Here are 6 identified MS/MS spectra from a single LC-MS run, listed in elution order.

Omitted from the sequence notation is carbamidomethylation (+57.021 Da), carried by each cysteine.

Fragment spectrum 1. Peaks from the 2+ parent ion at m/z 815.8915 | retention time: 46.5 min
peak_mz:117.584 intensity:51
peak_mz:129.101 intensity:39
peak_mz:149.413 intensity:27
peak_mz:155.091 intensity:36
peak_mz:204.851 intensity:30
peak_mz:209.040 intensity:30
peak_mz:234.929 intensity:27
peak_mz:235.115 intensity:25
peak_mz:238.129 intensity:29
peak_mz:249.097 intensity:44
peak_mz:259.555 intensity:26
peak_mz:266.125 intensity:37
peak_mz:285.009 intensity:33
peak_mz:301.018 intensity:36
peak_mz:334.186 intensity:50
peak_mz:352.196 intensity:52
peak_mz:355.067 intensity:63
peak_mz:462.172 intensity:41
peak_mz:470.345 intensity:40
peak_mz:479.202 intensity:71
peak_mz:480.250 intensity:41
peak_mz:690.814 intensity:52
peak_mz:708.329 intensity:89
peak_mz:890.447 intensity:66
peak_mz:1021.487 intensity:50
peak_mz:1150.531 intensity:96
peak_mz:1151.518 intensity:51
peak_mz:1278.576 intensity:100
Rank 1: LTHQEMANLIGCSR as its M+1 isotope
Conf.: 0.90
Runners-up: none found
PTMs: only the fixed ones; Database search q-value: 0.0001; Residues whose order the peaks leave open: L1-T2, A7-I10, G11-R14
Peaks accounted for: 238.129 (int. HQ-28), 266.125 (int. HQ), 334.186 (b3-18), 352.196 (b3), 462.172 (y4-17), 479.202 (y4), 480.250 (b4), 708.329 (y12^2+), 890.447 (y8), 1021.487 (y9), 1150.531 (y10), 1278.576 (y11)

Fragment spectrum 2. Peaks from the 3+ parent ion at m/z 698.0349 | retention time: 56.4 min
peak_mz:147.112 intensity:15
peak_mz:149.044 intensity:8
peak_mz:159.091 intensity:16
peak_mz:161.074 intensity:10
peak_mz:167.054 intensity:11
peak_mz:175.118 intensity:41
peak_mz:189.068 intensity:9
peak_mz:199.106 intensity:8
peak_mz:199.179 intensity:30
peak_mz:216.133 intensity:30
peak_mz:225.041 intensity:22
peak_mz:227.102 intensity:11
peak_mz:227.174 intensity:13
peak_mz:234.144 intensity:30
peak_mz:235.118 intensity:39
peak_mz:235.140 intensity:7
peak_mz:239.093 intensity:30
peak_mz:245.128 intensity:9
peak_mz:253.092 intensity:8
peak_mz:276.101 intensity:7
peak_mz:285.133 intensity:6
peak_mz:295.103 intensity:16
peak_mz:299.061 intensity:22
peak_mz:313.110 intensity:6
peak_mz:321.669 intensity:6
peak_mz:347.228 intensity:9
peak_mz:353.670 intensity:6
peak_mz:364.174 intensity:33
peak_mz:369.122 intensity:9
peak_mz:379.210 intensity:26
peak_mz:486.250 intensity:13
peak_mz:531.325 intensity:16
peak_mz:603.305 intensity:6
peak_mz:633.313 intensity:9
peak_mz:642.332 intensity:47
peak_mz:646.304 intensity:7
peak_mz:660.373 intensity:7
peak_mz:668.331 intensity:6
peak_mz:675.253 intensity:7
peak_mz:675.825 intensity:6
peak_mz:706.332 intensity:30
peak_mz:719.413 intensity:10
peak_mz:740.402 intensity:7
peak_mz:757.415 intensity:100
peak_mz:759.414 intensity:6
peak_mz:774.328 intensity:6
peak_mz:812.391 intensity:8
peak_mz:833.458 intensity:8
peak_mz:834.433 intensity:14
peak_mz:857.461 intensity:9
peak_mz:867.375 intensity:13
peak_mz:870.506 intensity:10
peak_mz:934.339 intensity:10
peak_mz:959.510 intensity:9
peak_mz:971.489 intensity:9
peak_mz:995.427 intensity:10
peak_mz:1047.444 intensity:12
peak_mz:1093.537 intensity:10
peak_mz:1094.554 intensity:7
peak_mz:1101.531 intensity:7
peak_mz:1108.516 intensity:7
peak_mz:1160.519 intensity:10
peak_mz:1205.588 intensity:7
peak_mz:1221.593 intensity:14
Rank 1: ILGAIHNNMEQIPELKDR as its M+1 isotope
Conf.: 0.99
Runners-up: none found
PTMs: none; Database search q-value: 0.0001; Species: Nitrospira moscoviensis; Residues whose order the peaks leave open: A4-I5, H6-N7, M9-E10, L15-D17
Peaks accounted for: 175.118 (y1), 199.179 (a2), 227.174 (b2), 379.210 (y6^2+), 486.250 (int. ELKD), 531.325 (y4), 603.305 (y15^3+), 660.373 (y5), 719.413 (b7), 740.402 (y6-17), 757.415 (y6), 812.391 (y13^2+), 833.458 (b8), 870.506 (y7), 1093.537 (b10), 1221.593 (b11)

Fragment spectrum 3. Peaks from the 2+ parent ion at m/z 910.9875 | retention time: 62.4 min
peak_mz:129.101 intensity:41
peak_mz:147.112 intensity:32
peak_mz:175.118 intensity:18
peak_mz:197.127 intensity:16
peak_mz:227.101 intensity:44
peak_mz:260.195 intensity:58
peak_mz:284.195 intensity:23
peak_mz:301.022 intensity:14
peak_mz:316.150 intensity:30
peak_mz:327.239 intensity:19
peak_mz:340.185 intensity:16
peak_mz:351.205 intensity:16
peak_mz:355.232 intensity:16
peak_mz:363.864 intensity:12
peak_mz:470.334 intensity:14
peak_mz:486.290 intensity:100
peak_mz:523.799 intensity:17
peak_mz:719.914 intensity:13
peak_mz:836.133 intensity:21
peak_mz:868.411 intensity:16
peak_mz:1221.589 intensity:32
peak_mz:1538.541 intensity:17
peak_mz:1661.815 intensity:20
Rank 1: ILGAIHNNMEQIPELK as its M+1 isotope
Conf.: 0.90
Runners-up: none found
PTMs: none; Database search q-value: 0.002; Species: Nitrospira moscoviensis; Residues whose order the peaks leave open: I1-G3, I5-Q11, P13-E14
Peaks accounted for: 129.101 (y1-18), 147.112 (y1), 227.101 (int. PE), 260.195 (y2), 284.195 (b3), 327.239 (a4), 340.185 (int. IPE), 355.232 (b4), 486.290 (y4), 1221.589 (b11)

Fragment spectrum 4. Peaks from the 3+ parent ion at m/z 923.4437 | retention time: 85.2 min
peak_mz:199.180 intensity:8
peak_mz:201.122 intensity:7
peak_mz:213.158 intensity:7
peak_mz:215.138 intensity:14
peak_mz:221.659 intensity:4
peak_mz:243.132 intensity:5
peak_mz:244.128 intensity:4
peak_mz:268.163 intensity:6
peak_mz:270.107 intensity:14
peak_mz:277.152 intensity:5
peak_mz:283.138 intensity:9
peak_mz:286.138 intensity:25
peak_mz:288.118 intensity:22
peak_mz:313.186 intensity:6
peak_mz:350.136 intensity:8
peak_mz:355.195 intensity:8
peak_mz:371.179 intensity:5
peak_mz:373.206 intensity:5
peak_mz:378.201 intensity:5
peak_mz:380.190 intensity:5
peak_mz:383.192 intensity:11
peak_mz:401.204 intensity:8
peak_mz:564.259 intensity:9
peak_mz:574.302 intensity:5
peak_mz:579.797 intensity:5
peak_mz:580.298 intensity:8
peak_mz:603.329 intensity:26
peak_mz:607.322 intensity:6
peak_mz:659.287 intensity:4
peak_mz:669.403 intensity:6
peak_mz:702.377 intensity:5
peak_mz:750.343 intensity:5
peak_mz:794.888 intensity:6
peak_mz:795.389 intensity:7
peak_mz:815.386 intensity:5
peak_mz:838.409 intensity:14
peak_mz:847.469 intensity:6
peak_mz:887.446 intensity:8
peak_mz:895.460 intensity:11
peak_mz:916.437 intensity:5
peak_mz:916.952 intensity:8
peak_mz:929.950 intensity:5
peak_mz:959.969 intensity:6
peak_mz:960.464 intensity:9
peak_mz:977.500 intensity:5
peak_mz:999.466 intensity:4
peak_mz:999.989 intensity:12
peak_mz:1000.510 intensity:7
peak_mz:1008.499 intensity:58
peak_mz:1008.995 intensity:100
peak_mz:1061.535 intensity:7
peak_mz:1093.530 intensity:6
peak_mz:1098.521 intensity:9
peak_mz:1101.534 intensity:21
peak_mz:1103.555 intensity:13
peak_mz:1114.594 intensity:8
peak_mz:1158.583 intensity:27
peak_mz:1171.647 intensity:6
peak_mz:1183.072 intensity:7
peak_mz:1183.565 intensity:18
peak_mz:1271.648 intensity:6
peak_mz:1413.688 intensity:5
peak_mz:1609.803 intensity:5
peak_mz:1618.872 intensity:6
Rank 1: ADTLYWPSGVSACGEALVVADTGNRR as its M+3 isotope
Conf.: 0.90
Runners-up: none found
PTMs: only the fixed ones; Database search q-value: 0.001; Residues whose order the peaks leave open: A1-T3, S8-V10, A12-E15, A16-D21, T22-R26
Peaks accounted for: 243.132 (y4-17^2+), 244.128 (int. SGV), 270.107 (b3-18), 286.138 (int. VAD), 288.118 (b3), 373.206 (a4), 378.201 (int. TLY), 383.192 (b4-18), 401.204 (b4), 564.259 (b5), 603.329 (y5), 750.343 (b6), 794.888 (y15^2+), 795.389 (y15^2+ M+1), 838.409 (y16^2+), 916.437 (p-18^3+), 959.969 (y19^2+), 960.464 (y19^2+ M+1), 999.989 (y20-17^2+), 1008.499 (y20^2+), 1008.995 (y20^2+ M+1), 1101.534 (y21^2+), 1171.647 (y11), 1183.072 (y22^2+), 1183.565 (y22^2+ M+1)

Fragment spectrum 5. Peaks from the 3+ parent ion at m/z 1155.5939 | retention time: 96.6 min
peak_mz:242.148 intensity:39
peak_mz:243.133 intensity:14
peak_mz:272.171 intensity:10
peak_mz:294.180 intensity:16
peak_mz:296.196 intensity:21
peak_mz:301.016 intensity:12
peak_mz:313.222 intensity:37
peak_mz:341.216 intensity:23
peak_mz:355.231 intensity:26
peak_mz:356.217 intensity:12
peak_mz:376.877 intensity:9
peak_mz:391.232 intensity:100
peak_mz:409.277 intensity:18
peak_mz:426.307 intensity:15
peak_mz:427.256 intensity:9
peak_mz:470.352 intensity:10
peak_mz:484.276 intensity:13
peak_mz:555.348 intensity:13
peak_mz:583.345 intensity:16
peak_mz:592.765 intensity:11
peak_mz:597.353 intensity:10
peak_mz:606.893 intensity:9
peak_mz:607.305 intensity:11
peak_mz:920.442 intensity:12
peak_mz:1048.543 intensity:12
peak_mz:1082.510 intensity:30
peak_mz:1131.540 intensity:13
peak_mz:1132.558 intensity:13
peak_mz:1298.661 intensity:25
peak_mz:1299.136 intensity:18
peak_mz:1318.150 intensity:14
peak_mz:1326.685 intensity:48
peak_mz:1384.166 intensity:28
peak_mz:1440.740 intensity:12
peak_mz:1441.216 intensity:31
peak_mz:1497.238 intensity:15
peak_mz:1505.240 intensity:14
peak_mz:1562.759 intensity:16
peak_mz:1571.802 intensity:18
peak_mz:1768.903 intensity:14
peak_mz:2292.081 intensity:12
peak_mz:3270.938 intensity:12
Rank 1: VGALLELDGPTTEALSKFPVRADYPNTTDPFK as its M+2 isotope
Conf.: 0.90
Runners-up: none found
PTMs: none; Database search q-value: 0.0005; Species: Nitrospira moscoviensis; Residues whose order the peaks leave open: V1-L4, D8-A14, L15-D23, Y24-T27, T28-D29, F31-K32
Peaks accounted for: 242.148 (int. GAL), 294.180 (y2), 313.222 (a4), 341.216 (b4), 355.231 (int. GALL), 356.217 (int. LLE), 391.232 (y3), 427.256 (int. ALLE), 555.348 (a6), 583.345 (b6), 607.305 (y5), 1048.543 (y18^2+), 1082.510 (y9), 1318.150 (y24-17^2+), 1384.166 (y25^2+), 1505.240 (y27^2+)

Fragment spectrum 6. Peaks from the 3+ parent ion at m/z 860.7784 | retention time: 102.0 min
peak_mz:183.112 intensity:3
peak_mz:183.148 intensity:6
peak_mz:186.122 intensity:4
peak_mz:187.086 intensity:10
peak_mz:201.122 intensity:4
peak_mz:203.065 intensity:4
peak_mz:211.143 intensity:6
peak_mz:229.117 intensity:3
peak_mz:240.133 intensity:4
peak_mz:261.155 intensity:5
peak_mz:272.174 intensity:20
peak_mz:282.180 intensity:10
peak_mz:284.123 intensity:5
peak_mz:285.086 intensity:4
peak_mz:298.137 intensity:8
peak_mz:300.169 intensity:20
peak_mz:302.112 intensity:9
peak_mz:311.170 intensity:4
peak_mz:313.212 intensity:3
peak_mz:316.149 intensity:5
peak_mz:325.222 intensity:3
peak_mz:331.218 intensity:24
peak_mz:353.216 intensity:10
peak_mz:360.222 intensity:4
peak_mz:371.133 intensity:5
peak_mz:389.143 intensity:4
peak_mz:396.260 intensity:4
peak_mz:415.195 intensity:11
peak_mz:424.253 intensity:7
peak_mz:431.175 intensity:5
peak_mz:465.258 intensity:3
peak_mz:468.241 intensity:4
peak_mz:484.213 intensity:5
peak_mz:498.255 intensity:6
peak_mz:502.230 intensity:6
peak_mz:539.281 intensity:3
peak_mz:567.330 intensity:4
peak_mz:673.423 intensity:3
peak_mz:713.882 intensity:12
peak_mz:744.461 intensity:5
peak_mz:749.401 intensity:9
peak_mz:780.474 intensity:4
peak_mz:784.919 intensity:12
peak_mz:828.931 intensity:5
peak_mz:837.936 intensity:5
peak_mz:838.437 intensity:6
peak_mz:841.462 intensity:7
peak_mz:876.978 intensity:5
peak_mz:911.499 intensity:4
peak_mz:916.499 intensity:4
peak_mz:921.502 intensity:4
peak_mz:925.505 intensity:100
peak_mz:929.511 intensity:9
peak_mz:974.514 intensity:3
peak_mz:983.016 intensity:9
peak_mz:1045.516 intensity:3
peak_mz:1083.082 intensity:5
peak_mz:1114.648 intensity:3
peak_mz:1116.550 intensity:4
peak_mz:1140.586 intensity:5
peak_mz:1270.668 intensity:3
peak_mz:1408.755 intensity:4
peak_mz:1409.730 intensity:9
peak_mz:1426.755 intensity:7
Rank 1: LWDSLDPALAAPITADVAAELDRR as its M+1 isotope
Conf.: 0.90
Runners-up: none found
PTMs: none; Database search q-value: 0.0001; Species: Nitrospira moscoviensis; Residues whose order the peaks leave open: L1-W2, P12-D16, V17-D22
Peaks accounted for: 183.112 (int. SL-18), 183.148 (int. PI-28), 201.122 (int. SL), 203.065 (int. DS), 211.143 (int. PI), 229.117 (int. LD), 240.133 (int. AAP), 272.174 (a2), 282.180 (int. PAL), 284.123 (int. DPA), 298.137 (int. DSL-18), 300.169 (b2), 302.112 (int. WD), 316.149 (int. DSL), 331.218 (y2), 353.216 (int. PALA), 371.133 (int. WDS-18), 389.143 (int. WDS), 415.195 (b3), 424.253 (int. PALAA), 431.175 (int. DSLD), 465.258 (y8^2+), 484.213 (b4-18), 498.255 (int. PITAD), 502.230 (b4), 713.882 (y13^2+), 749.401 (y14^2+), 784.919 (y15^2+), 841.462 (y16^2+), 876.978 (y17^2+), 911.499 (y8-18), 916.499 (y18-18^2+), 925.505 (y18^2+), 929.511 (y8), 974.514 (y19-17^2+), 983.016 (y19^2+), 1083.082 (y21^2+), 1140.586 (y22^2+), 1408.755 (y13-18), 1409.730 (y13-17), 1426.755 (y13)

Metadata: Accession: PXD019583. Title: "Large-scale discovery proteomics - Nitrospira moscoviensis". Source species: Nitrospira moscoviensis. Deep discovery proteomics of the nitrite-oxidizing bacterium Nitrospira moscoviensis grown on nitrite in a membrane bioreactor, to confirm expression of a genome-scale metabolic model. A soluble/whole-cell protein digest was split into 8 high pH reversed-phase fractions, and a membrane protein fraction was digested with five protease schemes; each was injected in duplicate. Sample conditions: run type: fraction series; strain: M-1; genome: NZ_CP011801.1; material: cells; medium: NOB mineral salts medium with nitrite; setting: membrane bioreactor, steady state; extract: soluble protein fraction, high pH reversed-phase fractionated; fraction: high pH fraction 6. Protein digestion was performed with trypsin. Instrument of acquisition: Q Exactive.